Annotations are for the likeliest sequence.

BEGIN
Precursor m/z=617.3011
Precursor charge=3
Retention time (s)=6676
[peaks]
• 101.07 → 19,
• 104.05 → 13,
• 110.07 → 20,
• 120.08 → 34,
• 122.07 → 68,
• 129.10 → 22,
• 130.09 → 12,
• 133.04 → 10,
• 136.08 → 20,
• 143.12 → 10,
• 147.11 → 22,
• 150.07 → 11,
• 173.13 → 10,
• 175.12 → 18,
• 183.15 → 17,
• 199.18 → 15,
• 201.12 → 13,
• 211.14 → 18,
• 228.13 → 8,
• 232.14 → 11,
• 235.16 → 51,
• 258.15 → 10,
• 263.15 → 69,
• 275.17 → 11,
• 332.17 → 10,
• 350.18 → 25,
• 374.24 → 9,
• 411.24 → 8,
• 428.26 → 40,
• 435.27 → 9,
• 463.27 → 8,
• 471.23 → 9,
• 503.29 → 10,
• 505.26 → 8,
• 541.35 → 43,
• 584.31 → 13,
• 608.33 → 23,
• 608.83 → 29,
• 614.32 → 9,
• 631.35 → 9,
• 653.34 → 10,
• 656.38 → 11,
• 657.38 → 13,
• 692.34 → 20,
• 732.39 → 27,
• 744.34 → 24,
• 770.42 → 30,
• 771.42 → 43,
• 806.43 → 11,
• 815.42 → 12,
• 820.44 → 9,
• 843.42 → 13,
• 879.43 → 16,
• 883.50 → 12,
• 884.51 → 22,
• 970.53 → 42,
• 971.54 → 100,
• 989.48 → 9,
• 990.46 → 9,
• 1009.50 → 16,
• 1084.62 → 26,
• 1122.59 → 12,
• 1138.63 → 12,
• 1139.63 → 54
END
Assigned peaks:
* 147.11 = y1
* 275.17 = y2
* 374.24 = y3
* 503.29 = y4
* 732.39 = y6
* 879.43 = y7
* 211.14 = b2
* 584.31 = b5
* 744.34 = b6
* 843.42 = b7
* 129.10 = y1-H2O
* 130.09 = y1-NH3
* 258.15 = y2-NH3
* 614.32 = y5-NH3
* 989.48 = y8-H2O
* 990.46 = y8-NH3
* 183.15 = a2
* 815.42 = a7
* 101.07 = Q immonium
* 104.05 = M immonium
* 133.04 = C(cam) immonium
First choice: LPLMEC[+57.0215]VQM[+15.9949]TQEVQK
Estimated probability: 99%
Modified residues: carbamidomethylation on C6 and oxidation on M9; Molecular formula: C77H132N20O26S3; Precursor mass error: +1.7 ppm; Cleavages seen: 10 of 14; Precursor neutral mass: 1848.881 Da; Order not shown by the fragments: L1-P2, L3-E5, T10-Q11

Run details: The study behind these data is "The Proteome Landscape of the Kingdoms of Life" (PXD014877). Experimental condition: organism: Gallus gallus; fraction: high-pH fraction 7. Cleavage enzyme: trypsin. The instrument in this experiment was Q Exactive; ions were fragmented by HCD.